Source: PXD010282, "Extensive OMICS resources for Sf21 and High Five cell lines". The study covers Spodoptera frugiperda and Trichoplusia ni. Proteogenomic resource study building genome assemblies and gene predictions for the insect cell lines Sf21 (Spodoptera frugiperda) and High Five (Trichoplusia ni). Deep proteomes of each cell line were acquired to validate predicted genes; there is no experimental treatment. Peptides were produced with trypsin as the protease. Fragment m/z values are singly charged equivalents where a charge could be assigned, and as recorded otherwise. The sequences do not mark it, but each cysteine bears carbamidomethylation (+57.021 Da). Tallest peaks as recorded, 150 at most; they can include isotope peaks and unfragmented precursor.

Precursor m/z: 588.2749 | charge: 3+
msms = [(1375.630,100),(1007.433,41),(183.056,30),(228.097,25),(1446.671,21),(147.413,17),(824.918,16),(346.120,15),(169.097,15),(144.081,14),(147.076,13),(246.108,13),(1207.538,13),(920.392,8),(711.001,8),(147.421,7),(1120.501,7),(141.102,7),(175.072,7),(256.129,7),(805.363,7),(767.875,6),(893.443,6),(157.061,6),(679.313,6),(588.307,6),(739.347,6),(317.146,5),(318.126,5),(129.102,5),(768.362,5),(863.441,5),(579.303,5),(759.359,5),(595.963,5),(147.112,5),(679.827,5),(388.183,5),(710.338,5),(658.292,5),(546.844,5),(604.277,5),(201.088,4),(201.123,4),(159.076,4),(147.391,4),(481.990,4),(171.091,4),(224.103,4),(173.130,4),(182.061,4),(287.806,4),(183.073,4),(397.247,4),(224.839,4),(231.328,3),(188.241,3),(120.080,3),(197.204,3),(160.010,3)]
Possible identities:
* SSAAAPASLSDFDMQHK 0.99
Modifications: none | Calculated mass: 1761.7992 Da | Intensity explained: 61% | Bonds covered: 11 of 16 | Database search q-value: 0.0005 | From protein: Isocitrate dehydrogenase [NAD] subunit gamma, mitochondrial-like (LOC113502727, A0A7E5WHI0) | Position in protein: 22-38 | Protein's organism: Trichoplusia ni
What each peak is: 120.08 Imm-F, 129.10 y1-H2O, 141.10 int(AP-CO), 147.08 a2, 147.11 y1, 157.06 b2-H2O, 159.08 int(SA), 169.10 int(AP), 173.13 int(SL-CO), 175.07 b2, 201.12 int(SL), 228.10 b3-H2O, 246.11 b3, 256.13 int(PAS), 317.15 b4, 388.18 b5, 604.28 y10^2, 658.29 y5, 679.31 y12-H2O^2, 759.36 y14^2, 805.36 y6, 920.39 y7, 1007.43 y8, 1120.50 y9, 1207.54 y10, 1375.63 y12, 1446.67 y13